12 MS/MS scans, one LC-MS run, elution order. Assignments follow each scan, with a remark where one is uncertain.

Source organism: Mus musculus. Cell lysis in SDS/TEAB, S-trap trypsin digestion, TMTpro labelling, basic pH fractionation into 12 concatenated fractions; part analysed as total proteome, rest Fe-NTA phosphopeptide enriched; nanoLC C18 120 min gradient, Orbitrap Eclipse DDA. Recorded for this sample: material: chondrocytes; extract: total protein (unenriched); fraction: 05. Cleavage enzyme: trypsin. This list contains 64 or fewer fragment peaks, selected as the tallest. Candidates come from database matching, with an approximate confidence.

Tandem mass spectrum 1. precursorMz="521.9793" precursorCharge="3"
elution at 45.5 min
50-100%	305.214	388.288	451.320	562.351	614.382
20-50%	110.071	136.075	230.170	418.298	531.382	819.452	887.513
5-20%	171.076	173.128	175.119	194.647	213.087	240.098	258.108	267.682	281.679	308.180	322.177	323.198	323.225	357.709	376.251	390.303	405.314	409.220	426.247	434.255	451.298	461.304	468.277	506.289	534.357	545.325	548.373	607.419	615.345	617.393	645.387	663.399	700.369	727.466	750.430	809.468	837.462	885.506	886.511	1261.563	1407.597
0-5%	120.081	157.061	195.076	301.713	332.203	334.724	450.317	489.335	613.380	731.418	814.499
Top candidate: K(+304.21)ETSSLYK(+304.21) (75%); else (+304.21)-KETSSLYK(+304.21) (15%)
Same sequence; the site is what is uncertain.
Protein: Protein NipSnap homolog 2 (Nipsnap2, O55126)
Location: 63-70
Observed mass: 1562.916 Da
Marked peaks, taking the likeliest candidate: 451.320 (y1); 614.382 (y2); 727.466 (y3); 814.499 (y4); 562.351 (b2); 281.679 (b2^2); 663.399 (b3); 332.203 (b3^2); 750.430 (b4); 837.462 (b5); 545.325 (b2-17); 645.387 (b3-18); 323.198 (b3-18^2); 819.452 (b5-18); 405.314 (a1); 534.357 (a2); 809.468 (a5); 136.075 (immonium Y); 305.214 (intact tag)

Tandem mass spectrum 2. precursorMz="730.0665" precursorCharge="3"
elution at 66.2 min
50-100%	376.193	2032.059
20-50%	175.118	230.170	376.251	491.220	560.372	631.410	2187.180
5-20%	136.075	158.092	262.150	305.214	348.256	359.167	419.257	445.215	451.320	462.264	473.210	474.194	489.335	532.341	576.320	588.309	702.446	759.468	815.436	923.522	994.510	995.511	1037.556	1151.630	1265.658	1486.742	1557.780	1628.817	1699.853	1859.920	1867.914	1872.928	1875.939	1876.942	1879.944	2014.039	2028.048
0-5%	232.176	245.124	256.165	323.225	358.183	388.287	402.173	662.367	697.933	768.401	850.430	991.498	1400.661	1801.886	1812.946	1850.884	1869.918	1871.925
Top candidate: (+304.21)-ALAAAGYDVEK(+304.21)N(+0.98)NSR (99%)
Modified residues: a TMTpro tag on the N-terminus, a TMTpro tag on K11 and deamidation on N12
Observed mass: 2187.178 Da
Marked peaks: 175.118 (y1); 262.150 (y2); 376.193 (y3); 491.220 (y4); 923.522 (y5); 462.264 (y5^2); 1151.630 (y7); 576.320 (y7^2); 1486.742 (y10); 1557.780 (y11); 1628.817 (y12); 1699.853 (y13); 850.430 (y13^2); 1812.946 (y14); 376.251 (b1); 489.335 (b2); 560.372 (b3); 631.410 (b4); 702.446 (b5); 759.468 (b6); 1037.556 (b8); 1265.658 (b10); 158.092 (y1-17); 245.124 (y2-17); 358.183 (y3-18); 359.167 (y3-17); 473.210 (y4-18); 474.194 (y4-17); 348.256 (a1); 256.165 (LAA internal); 136.075 (immonium Y); 305.214 (intact tag)

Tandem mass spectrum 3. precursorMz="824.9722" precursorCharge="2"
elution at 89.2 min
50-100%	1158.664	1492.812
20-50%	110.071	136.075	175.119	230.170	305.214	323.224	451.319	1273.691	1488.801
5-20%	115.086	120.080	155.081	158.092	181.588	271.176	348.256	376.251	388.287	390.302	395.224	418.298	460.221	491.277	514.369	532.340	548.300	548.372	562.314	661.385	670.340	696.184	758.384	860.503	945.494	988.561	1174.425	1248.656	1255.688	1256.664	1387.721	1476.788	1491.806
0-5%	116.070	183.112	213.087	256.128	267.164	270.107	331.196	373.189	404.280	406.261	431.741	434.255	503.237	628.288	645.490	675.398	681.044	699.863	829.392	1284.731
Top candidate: (+304.21)-AN(+0.98)GLQSC(+57.02)VIIIR (99%)
Modified residues: a TMTpro tag on the N-terminus, deamidation on N2 and carbamidomethylation on C7
Protein: Zinc finger RNA-binding protein (Zfr, O88532)
Location: 916-927
Observed mass: 1647.930 Da
Marked peaks: 175.119 (y1); 514.369 (y4); 860.503 (y7); 988.561 (y8); 1158.664 (y10); 1273.691 (y11); 376.251 (b1); 491.277 (b2); 548.300 (b3); 661.385 (b4); 1248.656 (b9); 158.092 (y1-17); 271.176 (y2-17); 1255.688 (y11-18); 1256.664 (y11-17); 348.256 (a1); 373.189 (C(+57.02)VI internal); 460.221 (SC(+57.02)VI internal); 305.214 (intact tag)

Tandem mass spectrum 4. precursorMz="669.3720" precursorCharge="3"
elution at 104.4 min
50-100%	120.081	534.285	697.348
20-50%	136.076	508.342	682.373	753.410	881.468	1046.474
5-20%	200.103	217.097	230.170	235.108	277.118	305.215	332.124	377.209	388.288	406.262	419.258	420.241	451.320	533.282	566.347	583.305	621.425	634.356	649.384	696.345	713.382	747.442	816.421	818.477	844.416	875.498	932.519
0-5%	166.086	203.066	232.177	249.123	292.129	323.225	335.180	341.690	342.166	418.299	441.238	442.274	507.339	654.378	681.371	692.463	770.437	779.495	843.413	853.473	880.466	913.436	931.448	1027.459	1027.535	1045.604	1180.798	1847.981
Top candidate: (+304.21)-TPMIAGGLFVM(+15.99)DK(+304.21) at M+2 (90%)
Modified residues: a TMTpro tag on the N-terminus, oxidation on M11 and a TMTpro tag on K13
Protein: Polypeptide N-acetylgalactosaminyltransferase 2 (Galnt2, Q6PB93)
Location: 302-314
Observed mass: 2005.094 Da (M+2 peak)
Marked peaks: 451.320 (y1); 566.347 (y2); 713.382 (y3); 406.262 (b1); 634.356 (b3); 747.442 (b4); 818.477 (b5); 875.498 (b6); 932.519 (b7); 1045.604 (b8); 649.384 (y3-64); 120.081 (immonium F); 305.215 (intact tag)

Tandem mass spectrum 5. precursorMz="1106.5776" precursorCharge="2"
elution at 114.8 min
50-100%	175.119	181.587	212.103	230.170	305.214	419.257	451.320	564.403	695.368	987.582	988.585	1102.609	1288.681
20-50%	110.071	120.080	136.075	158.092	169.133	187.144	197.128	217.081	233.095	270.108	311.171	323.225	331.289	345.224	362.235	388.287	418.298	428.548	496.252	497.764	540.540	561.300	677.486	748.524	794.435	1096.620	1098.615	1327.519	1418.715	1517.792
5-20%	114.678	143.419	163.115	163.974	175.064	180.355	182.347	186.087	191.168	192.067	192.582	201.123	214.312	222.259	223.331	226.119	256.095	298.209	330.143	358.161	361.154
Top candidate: (+304.21)-NFEVEADDLVTISELGR at M+1 (99%)
Modified residues: a TMTpro tag on the N-terminus
Protein: Dual specificity mitogen-activated protein kinase kinase 3 (Map2k3, O09110)
Location: 56-72
Observed mass: 2211.141 Da (M+1 peak)
Marked peaks: 175.119 (y1); 345.224 (y3); 561.300 (y5); 987.582 (y9); 1102.609 (y10); 1288.681 (y12); 419.257 (b1); 695.368 (b3); 794.435 (b4); 158.092 (y1-17); 1418.715 (b10-18); 358.161 (EVE internal); 120.080 (immonium F); 305.214 (intact tag); 988.585 (y9 13C)

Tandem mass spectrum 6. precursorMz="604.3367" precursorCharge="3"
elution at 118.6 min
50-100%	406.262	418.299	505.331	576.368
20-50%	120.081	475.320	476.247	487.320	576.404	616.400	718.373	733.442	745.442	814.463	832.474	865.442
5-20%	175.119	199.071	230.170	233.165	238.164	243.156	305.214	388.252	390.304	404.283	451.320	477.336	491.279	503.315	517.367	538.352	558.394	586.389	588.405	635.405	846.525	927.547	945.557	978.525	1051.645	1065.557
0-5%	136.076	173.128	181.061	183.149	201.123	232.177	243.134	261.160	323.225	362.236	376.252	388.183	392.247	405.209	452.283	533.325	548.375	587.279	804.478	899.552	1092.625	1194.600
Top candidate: (+304.21)-TPIESLFIEATER at M+1 (99%)
Modified residues: a TMTpro tag on the N-terminus
Protein: Unconventional myosin-IXb (Myo9b, Q9QY06)
Location: 1489-1501
Observed mass: 1809.988 Da (M+1 peak)
Marked peaks: 175.119 (y1); 405.209 (y3); 476.247 (y4); 718.373 (y6); 865.442 (y7); 978.525 (y8); 1065.557 (y9); 1194.600 (y10); 406.262 (b1); 503.315 (b2); 616.400 (b3); 745.442 (b4); 832.474 (b5); 945.557 (b6); 1092.625 (b7); 388.183 (y3-17); 587.279 (y5-18); 814.463 (b5-18); 927.547 (b6-18); 475.320 (a2); 588.405 (a3); 804.478 (a5); 173.128 (SL-28 internal); 201.123 (SL internal); 233.165 (LF-28 internal); 243.134 (IE internal); 261.160 (LF internal); 120.081 (immonium F); 305.214 (intact tag)

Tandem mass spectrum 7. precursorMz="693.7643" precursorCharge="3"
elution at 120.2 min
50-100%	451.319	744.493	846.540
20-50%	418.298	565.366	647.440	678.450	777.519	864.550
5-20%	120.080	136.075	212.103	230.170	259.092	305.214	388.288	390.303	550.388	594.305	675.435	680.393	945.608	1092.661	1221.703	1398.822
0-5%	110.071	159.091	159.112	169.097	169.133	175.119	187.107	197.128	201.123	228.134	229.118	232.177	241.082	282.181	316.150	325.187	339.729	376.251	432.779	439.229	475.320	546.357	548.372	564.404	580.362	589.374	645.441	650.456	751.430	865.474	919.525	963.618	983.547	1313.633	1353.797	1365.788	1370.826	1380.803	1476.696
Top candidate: (+304.21)-IFIVSVEELPPVK(+304.21) at M+1 (99%)
Modified residues: a TMTpro tag on the N-terminus and a TMTpro tag on K13
Protein: Obscurin-like 1 (Obsl1, F7AGE9)
Location: 248-260
Observed mass: 2078.271 Da (M+1 peak)
Marked peaks: 451.319 (y1); 550.388 (y2); 647.440 (y3); 744.493 (y4); 418.298 (b1); 565.366 (b2); 678.450 (b3); 777.519 (b4); 864.550 (b5); 963.618 (b6); 1092.661 (b7); 1221.703 (b8); 846.540 (b5-18); 945.608 (b6-18); 390.303 (a1); 650.456 (a3); 159.112 (VS-28 internal); 169.097 (VS-18 internal); 169.133 (PV-28 internal); 187.107 (VS internal); 197.128 (PV internal); 201.123 (VE-28 internal); 229.118 (VE internal); 241.082 (EE-18 internal); 259.092 (EE internal); 316.150 (SVE internal); 120.080 (immonium F); 305.214 (intact tag)

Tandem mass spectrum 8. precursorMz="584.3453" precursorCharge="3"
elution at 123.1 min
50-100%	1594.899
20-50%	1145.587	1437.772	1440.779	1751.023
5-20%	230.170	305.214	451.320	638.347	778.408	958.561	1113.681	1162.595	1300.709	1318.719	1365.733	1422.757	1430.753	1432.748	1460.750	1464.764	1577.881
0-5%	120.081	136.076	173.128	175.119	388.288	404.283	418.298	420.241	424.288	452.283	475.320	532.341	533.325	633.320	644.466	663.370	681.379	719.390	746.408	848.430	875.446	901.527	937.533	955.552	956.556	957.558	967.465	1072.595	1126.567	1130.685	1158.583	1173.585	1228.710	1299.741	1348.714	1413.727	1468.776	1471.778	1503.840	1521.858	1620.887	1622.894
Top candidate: (+304.21)-FADIVSILDK(+304.21), carrying a sodium ion in place of a proton (+21.982 Da) at an undetermined site (40%); else other (60%)
Observed mass: 1750.014 Da
Marked peaks: 451.320 (y1); 901.527 (y5); 1113.681 (y7); 1228.710 (y8); 1299.741 (y9); 452.283 (b1); 638.347 (b3); 937.533 (b6); 1300.709 (b9); 424.288 (a1); 1751.023 (p); 120.081 (immonium F); 305.214 (intact tag)

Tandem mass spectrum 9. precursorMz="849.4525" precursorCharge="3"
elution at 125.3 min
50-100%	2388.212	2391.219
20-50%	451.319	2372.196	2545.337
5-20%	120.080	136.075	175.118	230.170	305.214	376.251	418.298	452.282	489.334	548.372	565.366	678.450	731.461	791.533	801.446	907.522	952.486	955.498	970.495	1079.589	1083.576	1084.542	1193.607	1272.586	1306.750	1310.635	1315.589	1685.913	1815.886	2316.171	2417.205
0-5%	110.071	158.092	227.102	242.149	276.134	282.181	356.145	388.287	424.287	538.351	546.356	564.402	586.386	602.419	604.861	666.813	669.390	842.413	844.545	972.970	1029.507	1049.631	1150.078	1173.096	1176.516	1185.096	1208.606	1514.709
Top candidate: (+304.21)-ALLELQLEPEELYQTFQR plus a sodium ion in place of a proton (+21.982 Da), site not determined (45%); else (+304.21)-ALLELQLEPEEIYQTFQR with a sodium ion in place of a proton (+21.982 Da); the site is not settled (45%)
These differ only by I and L, which have the same mass.
Observed mass: 2545.336 Da
Marked peaks, taking the likeliest candidate: 175.118 (y1); 842.413 (y6); 955.498 (y7); 1084.542 (y8); 1310.635 (y10); 1815.886 (y14); 972.970 (y15^2); 1029.507 (y16^2); 376.251 (b1); 489.334 (b2); 602.419 (b3); 731.461 (b4); 844.545 (b5); 158.092 (y1-17); 356.145 (PEE internal); 120.080 (immonium F); 136.075 (immonium Y); 305.214 (intact tag)

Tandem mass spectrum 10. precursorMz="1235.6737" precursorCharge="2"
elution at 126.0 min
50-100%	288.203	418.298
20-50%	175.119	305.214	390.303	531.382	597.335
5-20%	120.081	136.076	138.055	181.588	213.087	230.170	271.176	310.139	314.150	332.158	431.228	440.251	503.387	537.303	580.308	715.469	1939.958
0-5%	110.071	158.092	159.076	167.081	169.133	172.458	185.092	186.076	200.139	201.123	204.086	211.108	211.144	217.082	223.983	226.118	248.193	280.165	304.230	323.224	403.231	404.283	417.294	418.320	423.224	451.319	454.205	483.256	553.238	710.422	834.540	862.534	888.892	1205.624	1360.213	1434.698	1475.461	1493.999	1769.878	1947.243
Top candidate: (+304.21)-LLPSFVSSENAFYLPPDLR at M+1 (99%)
Modified residues: a TMTpro tag on the N-terminus
Protein: Collagen alpha-3(VI) chain (Col6a3, E9PWQ3)
Location: 2812-2830
Observed mass: 2469.333 Da (M+1 peak)
Marked peaks: 175.119 (y1); 288.203 (y2); 403.231 (y3); 597.335 (y5); 710.422 (y6); 1205.624 (y10); 418.298 (b1); 531.382 (b2); 715.469 (b4); 862.534 (b5); 158.092 (y1-17); 271.176 (y2-17); 483.256 (y4-17); 580.308 (y5-17); 390.303 (a1); 503.387 (a2); 834.540 (a5); 167.081 (PS-18 internal); 185.092 (PS internal); 211.144 (LP internal); 213.087 (PD internal); 217.082 (SE internal); 310.139 (PPD internal); 314.150 (PSF-18 internal); 332.158 (PSF internal); 423.224 (LPPD internal); 431.228 (PSFV internal); 120.081 (immonium F); 136.076 (immonium Y); 305.214 (intact tag)

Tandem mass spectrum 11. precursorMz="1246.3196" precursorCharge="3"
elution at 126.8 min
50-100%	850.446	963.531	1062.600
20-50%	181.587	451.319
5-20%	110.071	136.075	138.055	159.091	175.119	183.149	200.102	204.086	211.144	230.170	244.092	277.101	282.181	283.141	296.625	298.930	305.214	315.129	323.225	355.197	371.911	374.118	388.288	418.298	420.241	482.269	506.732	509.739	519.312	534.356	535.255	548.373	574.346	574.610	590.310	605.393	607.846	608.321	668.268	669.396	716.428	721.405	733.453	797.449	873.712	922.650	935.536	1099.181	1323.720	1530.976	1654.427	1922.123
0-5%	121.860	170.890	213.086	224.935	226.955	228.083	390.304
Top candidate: (+304.21)-DSTLELVPIATQNYEAWLGQEYLQAM(+15.99)K(+304.21) at M+1 (90%)
Modified residues: a TMTpro tag on the N-terminus, oxidation on M26 and a TMTpro tag on K27
Protein: Melanotransferrin (Meltf, Q9R0R1)
Location: 327-353
Observed mass: 3735.937 Da (M+1 peak)
Marked peaks: 451.319 (y1); 669.396 (y3); 797.449 (y4); 420.241 (b1); 608.321 (b3); 721.405 (b4); 850.446 (b5); 963.531 (b6); 1062.600 (b7); 534.356 (y2-64); 605.393 (y3-64); 733.453 (y4-64); 1323.720 (y9-64); 590.310 (b3-18); 935.536 (a6); 183.149 (PI-28 internal); 200.102 (QA internal); 211.144 (PI internal); 282.181 (PIA internal); 315.129 (GQE internal); 136.075 (immonium Y); 159.091 (immonium W); 305.214 (intact tag)

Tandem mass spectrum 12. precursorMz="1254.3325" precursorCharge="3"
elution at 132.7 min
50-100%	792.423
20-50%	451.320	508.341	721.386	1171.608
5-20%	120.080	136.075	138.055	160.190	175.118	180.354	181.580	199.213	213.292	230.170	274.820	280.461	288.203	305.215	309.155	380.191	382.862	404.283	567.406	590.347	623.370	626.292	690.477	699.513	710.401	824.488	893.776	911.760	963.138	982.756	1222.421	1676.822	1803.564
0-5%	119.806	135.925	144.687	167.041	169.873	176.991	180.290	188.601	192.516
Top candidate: (+304.21)-VGEMAPPNAYTVTDLVEYSIIIEQLSN(+0.98)GK(+304.21) (90%)
Modified residues: a TMTpro tag on the N-terminus, deamidation on N27 and a TMTpro tag on K29
Protein: Dolichyl-diphosphooligosaccharide--protein glycosyltransferase 48 kDa subunit (Ddost, O54734)
Location: 301-329
Observed mass: 3759.976 Da
Marked peaks: 451.320 (y1); 508.341 (y2); 623.370 (y3); 710.401 (y4); 404.283 (b1); 590.347 (b3); 721.386 (b4); 792.423 (b5); 1171.608 (b9); 309.155 (PPN internal); 380.191 (APPN internal); 136.075 (immonium Y); 305.215 (intact tag)